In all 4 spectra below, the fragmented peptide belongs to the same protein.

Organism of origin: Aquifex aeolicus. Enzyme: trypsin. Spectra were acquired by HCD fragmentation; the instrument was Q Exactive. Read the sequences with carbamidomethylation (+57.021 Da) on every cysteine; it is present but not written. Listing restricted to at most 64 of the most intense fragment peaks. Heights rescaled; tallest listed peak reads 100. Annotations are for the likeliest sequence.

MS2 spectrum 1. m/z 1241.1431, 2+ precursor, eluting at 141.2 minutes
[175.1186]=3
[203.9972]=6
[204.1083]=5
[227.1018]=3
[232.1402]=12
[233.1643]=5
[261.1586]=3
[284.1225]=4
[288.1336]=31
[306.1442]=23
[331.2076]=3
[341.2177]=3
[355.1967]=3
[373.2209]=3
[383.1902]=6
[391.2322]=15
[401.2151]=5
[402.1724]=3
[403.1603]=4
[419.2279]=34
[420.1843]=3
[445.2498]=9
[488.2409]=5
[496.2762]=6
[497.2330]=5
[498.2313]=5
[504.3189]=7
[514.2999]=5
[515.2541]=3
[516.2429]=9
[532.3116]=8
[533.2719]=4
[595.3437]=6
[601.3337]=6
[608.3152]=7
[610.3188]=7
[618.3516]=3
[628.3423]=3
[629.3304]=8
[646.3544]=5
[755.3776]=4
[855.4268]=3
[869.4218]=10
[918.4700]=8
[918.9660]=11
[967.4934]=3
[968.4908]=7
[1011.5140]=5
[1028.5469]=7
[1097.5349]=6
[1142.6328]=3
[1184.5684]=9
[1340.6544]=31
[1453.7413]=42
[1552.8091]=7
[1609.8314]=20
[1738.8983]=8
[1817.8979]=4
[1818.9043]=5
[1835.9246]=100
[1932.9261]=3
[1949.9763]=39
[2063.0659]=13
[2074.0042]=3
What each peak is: y1 at 175.1186, y2 at 232.1402, y3 at 331.2076, y4 at 445.2498, y5 at 608.3152, y6 at 755.3776, y7 at 869.4218, y8 at 968.4908, y9 at 1097.5349, y10 at 1184.5684, y12 at 1340.6544, y13 at 1453.7413, y14 at 1552.8091, y15 at 1609.8314, y17 at 1835.9246, y17(2+) at 918.4700, y18 at 1949.9763, y19 at 2063.0659, b3 at 306.1442, b4 at 419.2279, b5 at 532.3116, b6 at 646.3544, b10 at 1028.5469, y17-18 at 1817.8979, y17-17 at 1818.9043, y18-17 at 1932.9261, b3-18 at 288.1336, b4-18 at 401.2151, b5-18 at 514.2999, b6-18 at 628.3423, b6-17 at 629.3304, b8-17 at 855.4268, b10-17 at 1011.5140, a4 at 391.2322, a5 at 504.3189, PE internal at 227.1018, FI-28 internal at 233.1643, FI internal at 261.1586, PEG internal at 284.1225, IIN internal at 341.2177, PEGV internal at 383.1902, PEGVL internal at 496.2762, PEGVLV internal at 595.3437, y17(2+) iso1 at 918.9660
Proposed sequence: GTFIINPEGVLVGSEVNFYNVGR, 99%

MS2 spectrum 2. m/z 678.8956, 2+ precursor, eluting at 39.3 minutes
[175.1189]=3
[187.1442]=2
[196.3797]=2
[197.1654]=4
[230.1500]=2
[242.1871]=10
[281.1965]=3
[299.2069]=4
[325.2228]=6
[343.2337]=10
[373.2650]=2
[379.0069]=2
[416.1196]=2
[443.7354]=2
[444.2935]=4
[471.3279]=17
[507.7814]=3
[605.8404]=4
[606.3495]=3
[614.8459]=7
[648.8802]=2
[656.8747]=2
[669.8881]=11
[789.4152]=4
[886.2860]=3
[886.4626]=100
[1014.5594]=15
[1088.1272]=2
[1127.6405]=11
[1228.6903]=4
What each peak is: y1 at 175.1189, y4 at 444.2935, y7 at 789.4152, y8 at 886.4626, y8(2+) at 443.7354, y9 at 1014.5594, y9(2+) at 507.7814, y10 at 1127.6405, y11 at 1228.6903, y11(2+) at 614.8459, b2 at 230.1500, b3 at 343.2337, b4 at 471.3279, y11-18(2+) at 605.8404, b3-18 at 325.2228, precursor-18(2+) at 669.8881, LK internal at 242.1871
Proposed sequence: KTLKPSEELVGR, 99%

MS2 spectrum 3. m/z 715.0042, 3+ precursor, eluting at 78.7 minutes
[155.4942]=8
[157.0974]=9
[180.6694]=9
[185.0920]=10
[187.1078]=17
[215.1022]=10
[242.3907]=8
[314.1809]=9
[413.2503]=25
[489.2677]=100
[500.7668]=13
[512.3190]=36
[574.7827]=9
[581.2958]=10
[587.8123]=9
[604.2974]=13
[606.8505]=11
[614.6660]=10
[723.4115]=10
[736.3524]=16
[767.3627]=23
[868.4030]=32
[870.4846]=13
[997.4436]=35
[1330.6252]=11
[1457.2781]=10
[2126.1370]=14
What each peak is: y5 at 489.2677, y6 at 604.2974, y7 at 767.3627, y8 at 868.4030, y9 at 997.4436, b2 at 157.0974, b4 at 413.2503, b5 at 512.3190, b7 at 723.4115, b8 at 870.4846, y2-17 at 187.1078, PS internal at 185.0920, GQK internal at 314.1809
Proposed sequence: VGQKVPNFEM[Oxidation]ETYDPSTGK, 99%

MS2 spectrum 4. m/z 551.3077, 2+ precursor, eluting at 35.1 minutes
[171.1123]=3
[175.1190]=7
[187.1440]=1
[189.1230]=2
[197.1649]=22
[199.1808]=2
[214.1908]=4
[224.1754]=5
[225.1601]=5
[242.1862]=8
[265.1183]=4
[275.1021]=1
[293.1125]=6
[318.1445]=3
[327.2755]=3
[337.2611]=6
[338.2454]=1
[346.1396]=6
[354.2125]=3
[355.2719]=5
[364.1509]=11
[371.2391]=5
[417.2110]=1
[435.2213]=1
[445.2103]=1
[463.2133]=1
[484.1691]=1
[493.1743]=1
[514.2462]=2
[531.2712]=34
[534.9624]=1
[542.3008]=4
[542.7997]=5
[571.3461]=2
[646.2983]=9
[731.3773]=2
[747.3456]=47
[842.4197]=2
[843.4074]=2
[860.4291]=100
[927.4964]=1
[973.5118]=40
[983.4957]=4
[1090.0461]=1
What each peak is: y1 at 175.1190, y3 at 371.2391, y4 at 531.2712, y5 at 646.2983, y6 at 747.3456, y7 at 860.4291, y8 at 973.5118, b2 at 242.1862, b3 at 355.2719, b5 at 571.3461, b6 at 731.3773, b8 at 927.4964, y3-17 at 354.2125, y4-17 at 514.2462, y7-18 at 842.4197, y7-17 at 843.4074, b2-18 at 224.1754, b2-17 at 225.1601, b3-18 at 337.2611, b3-17 at 338.2454, a2 at 214.1908, a3 at 327.2755, precursor-18(2+) at 542.3008, precursor-17(2+) at 542.7997
Proposed sequence: KIITDCPVR, 99%

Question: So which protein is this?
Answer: Alkyl hydroperoxide reductase C (ahpC1, O66779).

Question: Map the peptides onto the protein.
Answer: KIITDCPVR (9-17), VGQKVPNFEMETYDPSTGK (18-36), GTFIINPEGVLVGSEVNFYNVGR (139-161), KTLKPSEELVGR (193-204).

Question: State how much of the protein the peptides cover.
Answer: In residues: 63 of 211, or 30%.